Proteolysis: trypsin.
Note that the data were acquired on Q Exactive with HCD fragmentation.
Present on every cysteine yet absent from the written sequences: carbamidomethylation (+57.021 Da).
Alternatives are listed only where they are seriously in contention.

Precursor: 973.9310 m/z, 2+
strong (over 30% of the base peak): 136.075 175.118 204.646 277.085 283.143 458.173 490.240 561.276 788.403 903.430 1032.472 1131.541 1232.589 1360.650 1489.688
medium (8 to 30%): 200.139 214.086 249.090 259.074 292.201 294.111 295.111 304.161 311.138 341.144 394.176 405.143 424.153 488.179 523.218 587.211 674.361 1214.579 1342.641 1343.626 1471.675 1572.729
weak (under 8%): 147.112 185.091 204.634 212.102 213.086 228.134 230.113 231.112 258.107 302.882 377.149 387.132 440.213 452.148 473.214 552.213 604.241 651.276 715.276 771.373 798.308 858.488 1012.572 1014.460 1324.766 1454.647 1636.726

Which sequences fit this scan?
YFM(+15.99)EQTVEDNLAWER, probability 99%

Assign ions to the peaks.
1232.589 y10 | 1032.472 y8 | 788.403 y6 | 1131.541 y9 | 1489.688 y12 | 903.430 y7 | 175.118 y1 | 490.240 y3 | 561.276 y4 | 283.143 a2 | 458.173 b3 | 1360.650 y11 | 136.075 immonium Y | 277.085 internal M(+15.99)E | 405.143 internal M(+15.99)EQ | 311.138 b2 | 304.161 y2 | 1343.626 y11-NH3 | 394.176 b3-CH4SO | 674.361 y5 | 1471.675 y12-H2O | 1342.641 y11-H2O | 259.074 internal M(+15.99)E-H2O | 587.211 b4 | 295.111 internal FM(+15.99) | 249.090 internal M(+15.99)E-CO | 1572.729 y13-CH4SO | 424.153 internal FM(+15.99)E | 200.139 internal NL-CO | 1214.579 y10-H2O | 523.218 b4-CH4SO | 228.134 internal NL | 552.213 internal FM(+15.99)EQ | 1014.460 y8-H2O | 651.276 b5-CH4SO | 387.132 internal M(+15.99)EQ-H2O | 230.113 internal QT | 258.107 internal EQ | 212.102 internal QT-H2O | 771.373 y6-NH3 | 1636.726 y13 | 715.276 b5 | 473.214 y3-NH3 | 798.308 b6-H2O

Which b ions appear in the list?
b2, b3, b4 and b5.